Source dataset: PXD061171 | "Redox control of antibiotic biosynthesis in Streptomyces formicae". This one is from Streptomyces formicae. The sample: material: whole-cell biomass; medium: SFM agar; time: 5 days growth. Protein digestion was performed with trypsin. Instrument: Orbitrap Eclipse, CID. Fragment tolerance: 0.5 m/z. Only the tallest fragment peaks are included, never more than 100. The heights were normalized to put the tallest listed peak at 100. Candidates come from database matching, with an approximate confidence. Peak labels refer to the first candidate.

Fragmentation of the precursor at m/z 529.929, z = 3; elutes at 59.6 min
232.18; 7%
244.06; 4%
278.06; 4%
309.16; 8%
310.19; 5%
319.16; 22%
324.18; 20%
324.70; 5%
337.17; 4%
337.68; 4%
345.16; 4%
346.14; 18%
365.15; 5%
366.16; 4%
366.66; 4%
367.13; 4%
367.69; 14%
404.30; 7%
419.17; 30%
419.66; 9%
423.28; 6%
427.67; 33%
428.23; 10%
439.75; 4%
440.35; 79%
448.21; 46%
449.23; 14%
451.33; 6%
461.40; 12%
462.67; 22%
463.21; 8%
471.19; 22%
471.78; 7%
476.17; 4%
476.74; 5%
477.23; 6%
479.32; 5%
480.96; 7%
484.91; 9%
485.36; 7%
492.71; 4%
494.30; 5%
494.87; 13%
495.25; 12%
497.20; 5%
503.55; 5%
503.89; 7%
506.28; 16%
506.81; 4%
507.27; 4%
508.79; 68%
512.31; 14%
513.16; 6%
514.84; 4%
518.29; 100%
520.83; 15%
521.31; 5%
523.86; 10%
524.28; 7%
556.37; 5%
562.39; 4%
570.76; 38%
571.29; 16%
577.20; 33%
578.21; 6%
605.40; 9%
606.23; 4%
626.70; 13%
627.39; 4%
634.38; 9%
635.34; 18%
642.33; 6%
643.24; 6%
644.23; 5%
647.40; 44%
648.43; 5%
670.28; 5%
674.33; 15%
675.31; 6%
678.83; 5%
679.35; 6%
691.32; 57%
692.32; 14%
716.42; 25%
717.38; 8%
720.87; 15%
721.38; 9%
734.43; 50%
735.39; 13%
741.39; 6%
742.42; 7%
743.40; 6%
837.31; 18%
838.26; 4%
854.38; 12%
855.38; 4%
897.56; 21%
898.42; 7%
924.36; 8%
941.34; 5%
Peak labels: 232.18 is y2 +GR; 319.16 is y3 +S; 448.21 is y4 +E; 577.20 is y5 +E; 691.32 is y6 +N; 346.14 is y6(2+); 854.38 is y7 +Y; 427.67 is y7(2+); 941.34 is y8 +S; 471.19 is y8(2+); 404.30 is b1 +[TMTpro]-V; 461.40 is b2 +G; 647.40 is b3 +W; 734.43 is b4 +S; 897.56 is b5 +Y; 506.28 is b6(2+) +N; 570.76 is b7(2+) +E; 635.34 is b8(2+) +E; 674.33 is y6-17; 837.31 is y7-17; 924.36 is y8-17; 716.42 is b4-18; 440.35 is b5-18(2+); 578.21 is y5 M+1; 648.43 is b3 M+1; 675.31 is y6-17 M+1; 692.32 is y6 M+1; 717.38 is b4-18 M+1; 735.39 is b4 M+1; 838.26 is y7-17 M+1; 855.38 is y7 M+1; 898.42 is b5 M+1
Interpretation: [TMTpro]-VGWSYNEESGR (confident)
Modified residues: a TMTpro tag on the N-terminus
Share of listed intensity explained: 50%
Source protein: Flavin-dependent thymidylate synthase (thyX, A0A291QGQ0)
Position in protein: 95-105
Organism: Streptomyces formicae
Order not fixed by the main ion series: G10-R11